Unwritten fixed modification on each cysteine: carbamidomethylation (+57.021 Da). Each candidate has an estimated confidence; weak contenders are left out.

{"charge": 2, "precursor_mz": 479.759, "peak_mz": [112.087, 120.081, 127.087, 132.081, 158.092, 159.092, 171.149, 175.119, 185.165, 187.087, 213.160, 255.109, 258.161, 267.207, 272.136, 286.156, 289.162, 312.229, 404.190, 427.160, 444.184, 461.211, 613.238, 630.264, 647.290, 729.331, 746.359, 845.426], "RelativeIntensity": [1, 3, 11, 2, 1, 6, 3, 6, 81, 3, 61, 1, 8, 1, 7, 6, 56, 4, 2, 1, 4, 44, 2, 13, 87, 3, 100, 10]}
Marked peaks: 112.087 [R-NH3 immonium] | 158.092 [y1-NH3] | 159.092 [W immonium] | 175.119 [y1] | 185.165 [a2] | 213.160 [b2] | 258.161 [internal-VW-CO] | 272.136 [y2-NH3] | 286.156 [internal-VW] | 289.162 [y2] | 312.229 [b3] | 404.190 [y3] | 444.184 [y4-NH3] | 461.211 [y4] | 630.264 [y5-NH3] | 647.290 [y5] | 729.331 [y6-NH3] | 746.359 [y6] | 845.426 [y7]
Match: LVVWGDNR (99%)
Modified residues: none
Calculated monoisotopic mass: 957.5032 Da
Organism: Trypanosoma brucei
Measured neutral mass: 957.503 Da
Stretches of unproven order: none

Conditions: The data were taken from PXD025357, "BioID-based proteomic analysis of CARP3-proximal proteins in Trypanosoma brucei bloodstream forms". Taxonomy: Trypanosoma brucei. Recorded for this sample: material: cells; time: bloodstream form. Protease: trypsin. The data come from Q Exactive. These are deconvoluted peaks, so an ion of higher charge, the precursor included, can appear at its 1+ m/z.